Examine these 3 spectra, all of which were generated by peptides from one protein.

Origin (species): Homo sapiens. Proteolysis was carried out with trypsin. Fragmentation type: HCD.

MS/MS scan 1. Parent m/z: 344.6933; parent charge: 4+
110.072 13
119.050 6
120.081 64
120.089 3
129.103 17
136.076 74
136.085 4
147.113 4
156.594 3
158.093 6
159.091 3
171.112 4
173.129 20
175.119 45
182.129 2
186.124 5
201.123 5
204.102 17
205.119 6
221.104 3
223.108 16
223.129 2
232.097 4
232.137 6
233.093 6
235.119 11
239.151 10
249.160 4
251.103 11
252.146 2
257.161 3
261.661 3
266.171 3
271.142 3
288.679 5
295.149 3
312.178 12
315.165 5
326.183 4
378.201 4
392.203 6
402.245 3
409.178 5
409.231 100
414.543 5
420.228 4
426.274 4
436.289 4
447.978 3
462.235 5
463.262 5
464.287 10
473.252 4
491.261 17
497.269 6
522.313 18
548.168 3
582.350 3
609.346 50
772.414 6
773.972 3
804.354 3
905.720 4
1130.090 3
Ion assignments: 175.119 is y1 +R; 312.178 is y2 +H; 156.594 is y2^2+; 409.231 is y3 +P; 205.119 is y3^2+; 522.313 is y4 +L; 261.661 is y4^2+; 609.346 is y5 +S; 772.414 is y6 +Y; 186.124 is b2 +GK; 257.161 is b3 +A; 491.261 is b5 +SF; 158.093 is y1-NH3; 295.149 is y2-NH3; 392.203 is y3-NH3; 239.151 is b3-H2O; 120.081 is b3-H2O^2+; 326.183 is b4-H2O; 473.252 is b5-H2O; 173.129 is internal SL-CO; 201.123 is internal SL; 223.108 is internal YS-CO; 233.093 is internal YS-H2O; 235.119 is internal PH; 251.103 is internal YS; 110.072 is H immonium; 136.076 is Y immonium
What it could be:
1) GKASFLYSLPHR	confident

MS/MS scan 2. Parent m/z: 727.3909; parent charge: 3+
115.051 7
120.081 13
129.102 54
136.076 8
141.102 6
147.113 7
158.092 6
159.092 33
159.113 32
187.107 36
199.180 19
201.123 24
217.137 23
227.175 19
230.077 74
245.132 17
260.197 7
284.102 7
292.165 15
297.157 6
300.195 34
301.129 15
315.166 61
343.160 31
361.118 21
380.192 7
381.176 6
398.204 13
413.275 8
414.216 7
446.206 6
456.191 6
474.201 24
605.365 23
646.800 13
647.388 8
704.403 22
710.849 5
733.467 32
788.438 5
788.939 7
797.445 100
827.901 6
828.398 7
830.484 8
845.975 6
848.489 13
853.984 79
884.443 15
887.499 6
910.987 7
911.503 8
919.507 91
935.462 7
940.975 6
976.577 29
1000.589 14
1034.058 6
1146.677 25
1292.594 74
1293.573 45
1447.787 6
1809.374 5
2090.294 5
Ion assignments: 147.113 is y1 +K; 260.197 is y2 +I; 605.365 is y5 +PTF; 733.467 is y6 +K; 848.489 is y7 +D; 976.577 is y8 +K; 1146.677 is y10 +GI; 647.388 is y11^2+ +F; 704.403 is y12^2+ +N; 797.445 is y13^2+ +W; 853.984 is y14^2+ +L; 919.507 is y15^2+ +M; 115.051 is b2 +GG; 230.077 is b3 +D; 343.160 is b4 +I; 474.201 is b5 +M; 129.102 is y1-H2O; 830.484 is y7-H2O; 788.438 is y13-H2O^2+; 788.939 is y13-NH3^2+; 910.987 is y15-NH3^2+; 456.191 is b5-H2O; 315.166 is a4; 446.206 is a5; 217.137 is internal IM-CO; 245.132 is internal IM; 301.129 is internal WN; 414.216 is internal LWN; 120.081 is F immonium; 159.092 is W immonium
What it could be:
1) GGDIMLWNFGIKDKPTFIK	confident

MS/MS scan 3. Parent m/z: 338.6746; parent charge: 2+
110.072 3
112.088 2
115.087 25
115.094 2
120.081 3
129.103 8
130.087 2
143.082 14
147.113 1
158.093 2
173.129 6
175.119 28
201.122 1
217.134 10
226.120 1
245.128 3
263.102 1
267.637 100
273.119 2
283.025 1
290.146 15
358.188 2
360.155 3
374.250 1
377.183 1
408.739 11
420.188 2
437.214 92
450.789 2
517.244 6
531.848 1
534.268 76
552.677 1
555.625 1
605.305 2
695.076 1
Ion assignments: 175.119 is y1 +R; 290.146 is y2 +D; 437.214 is y3 +F; 534.268 is y4 +P; 267.637 is y4^2+; 605.305 is y5 +A; 143.082 is b2 +AA; 158.093 is y1-NH3; 273.119 is y2-NH3; 420.188 is y3-NH3; 517.244 is y4-NH3; 115.087 is a2; 217.134 is internal PF-CO; 245.128 is internal PF; 263.102 is internal FD; 360.155 is internal PFD; 112.088 is R-NH3 immonium; 120.081 is F immonium
What it could be:
1) AAPFDR	confident

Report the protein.
DNA damage-binding protein 2 (DDB2, Q92466).

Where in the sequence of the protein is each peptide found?
AAPFDR (107-112), GGDIMLWNFGIKDKPTFIK (133-151), GKASFLYSLPHR (277-288).

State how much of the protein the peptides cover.
37 of 427 residues (9%).